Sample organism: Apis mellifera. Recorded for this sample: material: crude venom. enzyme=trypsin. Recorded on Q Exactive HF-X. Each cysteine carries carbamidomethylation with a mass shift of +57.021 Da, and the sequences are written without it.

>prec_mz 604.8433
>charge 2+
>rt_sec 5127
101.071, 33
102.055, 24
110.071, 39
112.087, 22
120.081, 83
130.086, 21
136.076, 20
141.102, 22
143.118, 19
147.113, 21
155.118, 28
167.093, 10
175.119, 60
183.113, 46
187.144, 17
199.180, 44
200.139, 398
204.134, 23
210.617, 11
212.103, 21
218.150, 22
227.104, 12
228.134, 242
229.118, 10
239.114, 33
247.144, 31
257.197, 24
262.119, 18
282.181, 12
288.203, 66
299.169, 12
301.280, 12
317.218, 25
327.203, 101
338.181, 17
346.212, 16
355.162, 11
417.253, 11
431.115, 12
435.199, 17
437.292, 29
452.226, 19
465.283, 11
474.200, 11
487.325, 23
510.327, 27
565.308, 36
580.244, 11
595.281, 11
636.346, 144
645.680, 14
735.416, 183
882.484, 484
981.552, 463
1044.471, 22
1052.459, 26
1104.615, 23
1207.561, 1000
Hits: {"NIVFVAINYR": "secure, 99%"}
Mods: none | Calculated mass: 1207.6713 Da | Cleavages seen: 8 of 9 | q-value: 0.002 | From protein: Venom carboxylesterase-6 (B2D0J5) | Position in protein: 153-162 | Taxon: Apis mellifera | Stretches of unproven order: N1-I2
Annotation: 112.087 [immonium R-NH3], 120.081 [immonium F], 136.076 [immonium Y], 175.119 [y1], 200.139 [a2], 228.134 [b2], 247.144 [VF internal], 299.169 [AIN internal], 327.203 [b3], 338.181 [y2], 346.212 [VFV internal], 435.199 [y3-NH3], 452.226 [y3], 565.308 [y4], 636.346 [y5], 735.416 [y6], 882.484 [y7], 981.552 [y8]